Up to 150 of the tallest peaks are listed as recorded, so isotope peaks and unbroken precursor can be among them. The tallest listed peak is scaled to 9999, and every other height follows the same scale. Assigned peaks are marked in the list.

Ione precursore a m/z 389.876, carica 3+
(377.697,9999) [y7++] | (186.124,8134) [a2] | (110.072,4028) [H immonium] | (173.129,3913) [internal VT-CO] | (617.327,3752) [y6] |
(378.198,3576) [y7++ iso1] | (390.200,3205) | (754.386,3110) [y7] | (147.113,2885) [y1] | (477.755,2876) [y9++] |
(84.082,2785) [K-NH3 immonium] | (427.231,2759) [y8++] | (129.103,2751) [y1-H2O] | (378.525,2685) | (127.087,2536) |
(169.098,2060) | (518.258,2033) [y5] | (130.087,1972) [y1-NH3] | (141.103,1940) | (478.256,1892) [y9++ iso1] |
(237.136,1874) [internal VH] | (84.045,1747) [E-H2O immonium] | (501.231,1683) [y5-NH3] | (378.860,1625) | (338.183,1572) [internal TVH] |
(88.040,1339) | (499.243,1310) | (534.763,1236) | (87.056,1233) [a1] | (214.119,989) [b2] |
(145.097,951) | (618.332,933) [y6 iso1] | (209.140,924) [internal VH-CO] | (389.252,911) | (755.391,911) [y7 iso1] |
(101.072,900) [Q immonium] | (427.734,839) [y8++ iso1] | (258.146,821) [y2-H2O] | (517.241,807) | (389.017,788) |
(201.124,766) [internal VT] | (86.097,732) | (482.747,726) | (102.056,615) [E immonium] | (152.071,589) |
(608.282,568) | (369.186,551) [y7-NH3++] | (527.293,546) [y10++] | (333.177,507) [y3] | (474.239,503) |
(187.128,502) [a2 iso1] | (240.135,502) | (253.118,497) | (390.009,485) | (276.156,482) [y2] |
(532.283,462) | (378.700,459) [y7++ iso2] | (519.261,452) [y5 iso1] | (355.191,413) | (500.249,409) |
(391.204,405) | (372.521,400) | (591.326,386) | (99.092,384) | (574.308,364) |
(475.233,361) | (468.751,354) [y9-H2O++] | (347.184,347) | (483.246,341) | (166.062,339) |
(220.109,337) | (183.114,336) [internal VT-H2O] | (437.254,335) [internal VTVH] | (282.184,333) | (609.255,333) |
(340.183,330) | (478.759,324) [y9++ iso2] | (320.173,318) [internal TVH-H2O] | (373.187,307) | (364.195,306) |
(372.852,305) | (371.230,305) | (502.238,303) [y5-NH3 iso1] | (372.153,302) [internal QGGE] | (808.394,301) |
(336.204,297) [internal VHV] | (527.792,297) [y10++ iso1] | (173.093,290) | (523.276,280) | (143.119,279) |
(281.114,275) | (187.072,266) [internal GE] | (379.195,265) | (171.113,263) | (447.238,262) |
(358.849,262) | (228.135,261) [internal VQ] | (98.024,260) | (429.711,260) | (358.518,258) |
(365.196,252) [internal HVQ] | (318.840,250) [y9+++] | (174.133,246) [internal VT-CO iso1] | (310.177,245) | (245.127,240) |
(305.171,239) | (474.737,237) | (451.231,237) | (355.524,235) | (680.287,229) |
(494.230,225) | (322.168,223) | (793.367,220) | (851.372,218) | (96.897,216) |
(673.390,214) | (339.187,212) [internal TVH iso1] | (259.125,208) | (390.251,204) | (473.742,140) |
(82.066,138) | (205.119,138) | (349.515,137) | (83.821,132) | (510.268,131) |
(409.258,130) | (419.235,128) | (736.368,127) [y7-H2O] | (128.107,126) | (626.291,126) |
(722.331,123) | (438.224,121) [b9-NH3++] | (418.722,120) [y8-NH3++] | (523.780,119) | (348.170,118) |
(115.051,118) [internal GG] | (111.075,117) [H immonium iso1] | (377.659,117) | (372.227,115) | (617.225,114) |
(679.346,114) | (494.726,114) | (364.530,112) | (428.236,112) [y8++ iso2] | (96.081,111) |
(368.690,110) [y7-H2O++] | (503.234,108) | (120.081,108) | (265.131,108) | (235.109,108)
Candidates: {"NVTVHVQGGEK": "99%"}
Modified residues: none; Elemental formula: C49H82N16O17; Monoisotopic mass: 1166.6044 Da; Intensity explained: 65%; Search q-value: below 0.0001; Taxon: Mus musculus; Measured neutral mass: 1166.606 Da

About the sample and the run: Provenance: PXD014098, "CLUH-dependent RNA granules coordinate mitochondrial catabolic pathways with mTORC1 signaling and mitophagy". The sample was taken from Mus musculus. Recorded for this sample: material: primary hepatocytes; genotype: liver-specific Cluh knockout. Protease used: trypsin. Instrument: Q Exactive; fragmentation: HCD.